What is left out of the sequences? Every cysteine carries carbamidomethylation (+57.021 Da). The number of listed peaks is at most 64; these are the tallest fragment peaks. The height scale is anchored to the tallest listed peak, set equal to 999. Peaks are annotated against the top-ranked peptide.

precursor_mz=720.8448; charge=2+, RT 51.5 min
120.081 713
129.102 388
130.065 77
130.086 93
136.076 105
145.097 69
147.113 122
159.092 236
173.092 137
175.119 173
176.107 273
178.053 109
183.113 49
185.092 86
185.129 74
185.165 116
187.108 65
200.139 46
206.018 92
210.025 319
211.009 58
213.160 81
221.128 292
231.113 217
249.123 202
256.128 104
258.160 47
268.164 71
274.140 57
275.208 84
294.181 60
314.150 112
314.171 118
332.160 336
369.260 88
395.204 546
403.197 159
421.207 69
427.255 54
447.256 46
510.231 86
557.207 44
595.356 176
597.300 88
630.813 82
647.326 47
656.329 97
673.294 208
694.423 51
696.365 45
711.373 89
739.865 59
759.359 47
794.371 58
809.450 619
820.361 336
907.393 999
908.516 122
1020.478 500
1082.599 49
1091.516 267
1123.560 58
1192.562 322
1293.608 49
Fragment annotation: immonium F (120.081); immonium Y (136.076); internal-TA-CO (145.097); internal-TA (173.092); y1 (175.119); internal-AL (185.129); a2 (221.128); b2-H2O (231.113); b2 (249.123); internal-TTA-H2O (256.128); internal-TTA (274.140); b3-H2O (332.160); y3 (395.204); b4-H2O (403.197); b4 (421.207); y4 (510.231); y5 (673.294); y6 (820.361); y7 (907.393); y8 (1020.478); y9 (1091.516); y10 (1192.562); y11 (1293.608)
Call: FTTALSFYDGYR
Estimated confidence: 99%
Runners-up: none close
Modifications: none; Molecular formula: C68H93N15O20; Share of listed intensity explained: 57%; Bonds covered: 10 of 11; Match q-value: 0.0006; Source protein: 6-phosphogluconate dehydrogenase, decarboxylating (PGD, P52209); Location: 423-434; Species: Homo sapiens; Specificity: one end was not made by the enzyme

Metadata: The sample analysed here came from Homo sapiens. Recorded for this sample: material: oocyte (single cell); time: germinal vesicle stage; treatment: none (immature). Proteolysis: trypsin. Acquisition: HCD on Q Exactive HF.